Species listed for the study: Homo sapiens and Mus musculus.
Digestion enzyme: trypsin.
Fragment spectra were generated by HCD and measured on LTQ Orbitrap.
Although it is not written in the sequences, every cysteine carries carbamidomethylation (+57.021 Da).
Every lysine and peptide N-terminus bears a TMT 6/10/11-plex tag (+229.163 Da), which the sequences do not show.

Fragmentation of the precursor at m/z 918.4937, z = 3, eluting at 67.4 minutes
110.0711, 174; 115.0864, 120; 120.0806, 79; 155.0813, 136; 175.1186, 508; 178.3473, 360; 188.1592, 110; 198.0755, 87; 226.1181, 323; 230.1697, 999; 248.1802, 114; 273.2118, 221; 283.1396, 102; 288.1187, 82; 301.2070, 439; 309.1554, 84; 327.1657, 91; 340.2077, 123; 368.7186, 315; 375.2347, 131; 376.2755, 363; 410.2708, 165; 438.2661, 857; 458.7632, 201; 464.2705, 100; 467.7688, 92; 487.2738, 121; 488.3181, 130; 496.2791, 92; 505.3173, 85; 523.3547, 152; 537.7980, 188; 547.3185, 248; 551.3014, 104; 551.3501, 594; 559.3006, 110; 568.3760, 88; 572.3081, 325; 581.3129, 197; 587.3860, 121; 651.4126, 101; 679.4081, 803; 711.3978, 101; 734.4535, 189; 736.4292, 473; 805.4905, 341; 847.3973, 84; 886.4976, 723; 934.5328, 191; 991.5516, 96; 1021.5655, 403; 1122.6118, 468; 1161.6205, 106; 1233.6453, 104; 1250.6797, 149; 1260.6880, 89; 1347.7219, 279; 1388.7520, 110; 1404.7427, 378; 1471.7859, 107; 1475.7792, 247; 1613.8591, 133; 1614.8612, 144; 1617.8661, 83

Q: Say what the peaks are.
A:
230.1697	whole tag
438.2661	b2
679.4081	b4
551.3501	b3
175.1186	y1
736.4292	b5
1122.6118	y10
301.2070	b1
1021.5655	y9
1404.7427	y13
805.4905	y7
226.1181	internal PQ
368.7186	b5²⁺
1347.7219	y12
1475.7792	y14
273.2118	a1
458.7632	b7-H2O²⁺
581.3129	b10-H2O²⁺
934.5328	b7
734.4535	y6
537.7980	b9-H2O²⁺
110.0711	imm(H)
410.2708	a2
523.3547	a3
1250.6797	y11
1614.8612	b15-H2O iso1
155.0813	internal GP
1613.8591	b15-H2O
375.2347	y3
488.3181	y4
340.2077	b4²⁺
587.3860	y5
487.2738	b8-H2O²⁺
1388.7520	b13-H2O
1161.6205	b10-H2O
1233.6453	y11-NH3
283.1396	internal QGP
651.4126	a4
991.5516	b8
496.2791	b8²⁺
467.7688	b7²⁺
327.1657	internal PQT
1260.6880	b11-H2O
309.1554	internal PQT-H2O
288.1187	internal SEA
120.0806	imm(F)

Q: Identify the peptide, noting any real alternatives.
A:
  AHLQGPTGTSVAGPQTSEAFVITVR | 0.99

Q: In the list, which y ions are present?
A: y1, y3, y4, y5, y6, y7, y9, y10, y11, y12, y13 and y14.

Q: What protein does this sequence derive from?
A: Chondroitin sulfate proteoglycan 4 (Cspg4, Q8VHY0, Mus musculus), residues 1807 to 1831.

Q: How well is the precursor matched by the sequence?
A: The computed m/z is 918.4976; the error is therefore -4.3 ppm.